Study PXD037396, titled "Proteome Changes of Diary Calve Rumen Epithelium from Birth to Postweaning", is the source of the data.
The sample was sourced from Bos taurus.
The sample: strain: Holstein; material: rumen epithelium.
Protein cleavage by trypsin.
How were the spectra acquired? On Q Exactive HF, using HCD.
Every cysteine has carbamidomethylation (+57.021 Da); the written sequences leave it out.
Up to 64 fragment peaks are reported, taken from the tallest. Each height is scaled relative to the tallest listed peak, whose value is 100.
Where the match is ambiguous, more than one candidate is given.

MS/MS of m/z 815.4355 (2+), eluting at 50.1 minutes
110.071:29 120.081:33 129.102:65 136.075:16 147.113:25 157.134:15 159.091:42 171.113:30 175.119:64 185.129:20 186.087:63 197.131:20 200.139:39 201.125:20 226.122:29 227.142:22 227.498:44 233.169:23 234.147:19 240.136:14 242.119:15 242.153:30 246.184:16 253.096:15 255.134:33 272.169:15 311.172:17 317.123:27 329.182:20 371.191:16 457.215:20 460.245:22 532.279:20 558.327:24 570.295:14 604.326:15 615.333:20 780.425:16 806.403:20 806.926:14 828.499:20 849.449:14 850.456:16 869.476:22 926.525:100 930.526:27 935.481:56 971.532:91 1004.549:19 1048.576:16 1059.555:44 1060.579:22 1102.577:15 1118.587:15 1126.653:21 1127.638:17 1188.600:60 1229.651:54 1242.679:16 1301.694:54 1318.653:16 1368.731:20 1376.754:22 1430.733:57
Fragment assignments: 175.12 (y1+ +R), 930.53 (y7+), 1059.56 (y8+ +E), 1188.60 (y9+ +E), 1301.69 (y10+ +L), 1430.73 (y11+ +E), 200.14 (b2+ +AK), 329.18 (b3+ +E), 311.17 (b3-H2O+), 806.93 (parent-NH3++)
First choice: AKELEECLQQLLR (0.99)
Monoisotopic mass: 1628.8556 Da | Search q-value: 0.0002 | Source protein: Nesprin-2 (SYNE2, F1MF78) | Protein positions: 1941-1953 | Protein's organism: Bos taurus | Measured neutral mass: 1628.856 Da